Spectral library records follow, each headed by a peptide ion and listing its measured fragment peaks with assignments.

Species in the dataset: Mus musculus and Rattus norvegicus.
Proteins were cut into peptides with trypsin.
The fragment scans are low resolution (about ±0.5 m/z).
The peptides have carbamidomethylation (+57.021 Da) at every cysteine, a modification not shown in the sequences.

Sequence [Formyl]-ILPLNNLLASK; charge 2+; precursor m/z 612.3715
255.20 1
305.14 2
418.27 1 y4+
476.52 6 y9-H2O++
485.32 100 y9++
516.44 2
530.32 1
541.84 2
577.27 2
579.28 1
580.93 1
581.87 1
584.60 1
585.96 3
622.31 1
629.38 2
645.41 2
647.88 1
656.12 1
660.62 1
676.64 2
712.17 1
758.25 1
759.49 4 y7+
806.51 1 b7+
810.66 1
872.59 1
919.46 2 b8+
969.59 15 y9+
990.74 2
1077.75 1
Estimated probability: 85%